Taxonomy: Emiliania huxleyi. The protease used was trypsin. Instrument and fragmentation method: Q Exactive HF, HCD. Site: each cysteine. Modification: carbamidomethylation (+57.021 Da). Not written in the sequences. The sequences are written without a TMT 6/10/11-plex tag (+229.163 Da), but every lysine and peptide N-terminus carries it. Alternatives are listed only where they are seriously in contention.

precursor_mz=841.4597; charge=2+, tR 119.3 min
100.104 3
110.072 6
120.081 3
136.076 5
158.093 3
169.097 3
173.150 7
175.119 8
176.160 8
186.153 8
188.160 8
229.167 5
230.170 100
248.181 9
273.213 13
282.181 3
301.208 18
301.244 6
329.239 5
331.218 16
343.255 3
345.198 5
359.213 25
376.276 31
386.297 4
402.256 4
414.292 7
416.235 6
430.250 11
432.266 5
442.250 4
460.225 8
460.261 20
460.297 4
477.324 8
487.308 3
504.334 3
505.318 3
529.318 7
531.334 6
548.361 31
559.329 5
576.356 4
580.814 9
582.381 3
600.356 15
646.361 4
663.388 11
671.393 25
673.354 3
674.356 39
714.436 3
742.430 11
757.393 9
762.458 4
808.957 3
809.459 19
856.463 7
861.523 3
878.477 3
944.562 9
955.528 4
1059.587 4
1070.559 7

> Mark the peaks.
376.276 is y1; 477.324 is y2; 548.361 is y3; 663.388 is y4; 762.458 is y5; 861.523 is y6; 359.213 is b1; 460.261 is b2; 559.329 is b3; 674.356 is b4; 460.297 is y2-NH3; 646.361 is y4-NH3; 944.562 is y7-CH4SO; 1059.587 is y8-CH4SO; 442.250 is b2-H2O; 757.393 is b5-CH4SO; 856.463 is b6-CH4SO; 955.528 is b7-CH4SO; 1070.559 is b8-CH4SO; 331.218 is a1; 432.266 is a2; 531.334 is a3; 809.459 is precursor-CH4SO^2; 230.170 is cleaved tag

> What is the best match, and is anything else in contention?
{"ETVDM(+15.99)VVDATK": "99%"}

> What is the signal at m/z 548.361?
The m/z 548.361 peak is y3, meaning the last 3 residues (ATK), charge 1+.

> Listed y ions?
y1, y2, y3, y4, y5 and y6.